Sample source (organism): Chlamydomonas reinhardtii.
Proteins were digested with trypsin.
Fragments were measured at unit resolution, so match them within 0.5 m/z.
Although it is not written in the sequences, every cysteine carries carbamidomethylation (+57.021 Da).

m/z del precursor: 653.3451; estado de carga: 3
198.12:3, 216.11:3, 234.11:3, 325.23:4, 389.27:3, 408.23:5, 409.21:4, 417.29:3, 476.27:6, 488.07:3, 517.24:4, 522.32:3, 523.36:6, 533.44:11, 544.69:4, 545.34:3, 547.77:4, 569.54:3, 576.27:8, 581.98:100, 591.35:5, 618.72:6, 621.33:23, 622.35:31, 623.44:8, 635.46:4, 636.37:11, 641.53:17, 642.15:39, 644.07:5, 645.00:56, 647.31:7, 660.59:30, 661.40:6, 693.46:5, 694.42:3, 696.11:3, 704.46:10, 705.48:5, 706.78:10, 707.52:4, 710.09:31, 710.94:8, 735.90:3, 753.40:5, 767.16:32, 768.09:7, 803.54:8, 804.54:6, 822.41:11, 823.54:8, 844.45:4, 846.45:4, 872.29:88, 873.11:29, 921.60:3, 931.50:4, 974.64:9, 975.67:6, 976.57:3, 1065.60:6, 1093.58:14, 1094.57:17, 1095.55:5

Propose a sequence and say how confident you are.
QSPINVPQYQVLDGKGSK
Chance of being right: 0.99
Other contenders: none close

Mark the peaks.
198.12 [b2-H2O], 234.11 [y2], 476.27 [y5], 522.32 [b5-H2O], 523.36 [b5-NH3], 547.77 [y10²⁺], 581.98 [y16³⁺], 591.35 [y6], 621.33 [b6-H2O], 622.35 [b6-NH3], 623.44 [b6-NH3 13C], 660.59 [y12²⁺], 704.46 [y7], 705.48 [y7 13C], 710.09 [y13²⁺], 767.16 [y14²⁺], 803.54 [y8], 846.45 [b8-H2O], 872.29 [y16²⁺], 931.50 [y9], 1094.57 [y10], 1095.55 [y10 13C]

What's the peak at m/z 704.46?
The signal at m/z 704.46 corresponds to y7, namely the last 7 residues (LDGKGSK), charge 1+.

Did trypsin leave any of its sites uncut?
The sequence shows 1: after K15.

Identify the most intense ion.
m/z 581.98 is due to y16³⁺, that is, the last 16 residues (PINVPQYQVLDGKGSK), charge 3+.

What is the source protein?
Carbonic anhydrase 1 (CAH1, P20507), residues 67 to 84.